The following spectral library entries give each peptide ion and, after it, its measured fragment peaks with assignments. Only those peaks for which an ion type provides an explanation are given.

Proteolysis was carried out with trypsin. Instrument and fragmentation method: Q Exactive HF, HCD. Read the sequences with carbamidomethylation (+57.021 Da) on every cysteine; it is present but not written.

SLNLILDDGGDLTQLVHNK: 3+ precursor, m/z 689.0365
-----
173.129;100.0 "a2"
183.113;7.1 "b2-H2O"
199.181;16.4 "internal LI-CO"
200.139;38.9 "internal LN-CO"
201.123;41.7 "b2"
227.175;16.7 "internal LI"
228.134;40.6 "internal LN"
229.119;6.1 "internal LD"
252.109;5.5 "internal HN"
261.156;31.8 "y2"
287.171;4.6 "a3"
297.156;4.9 "b3-H2O"
315.166;79.5 "b3"
341.218;28.9 "internal LNL"
342.202;3.7 "internal ILD"
344.146;4.7 "internal LDD"
345.104;4.7 "internal DDGG"
380.204;4.4 "y3-H2O"
398.215;50.1 "y3"
400.256;14.5 "a4"
410.241;6.7 "b4-H2O"
411.224;4.5 "b4-NH3"
428.251;41.7 "b4"
497.283;16.8 "y4"
513.340;5.9 "a5"
523.327;4.2 "b5-H2O"
524.312;4.9 "b5-NH3"
541.336;7.8 "b5"
591.317;12.6 "y11++"
610.367;17.1 "y5"
648.832;15.4 "y12++"
706.344;27.2 "y13++"
738.426;13.8 "y6"
753.881;5.9 "y14-H2O++"
754.380;7.2 "y14-NH3++"
762.887;64.0 "y14++"
810.422;5.1 "y15-H2O++"
819.428;38.5 "y15++"
839.474;31.3 "y7"
875.977;8.1 "y16++"
932.996;7.9 "y17++"
933.493;10.1 "y17++ M+1"
952.559;13.8 "y8"
1067.583;8.0 "y9"
1124.601;6.3 "y10"
1181.626;18.2 "y11"
1296.652;11.2 "y12"
1411.683;23.0 "y13"
1524.763;12.9 "y14"
-----
Conf.: confident, 99%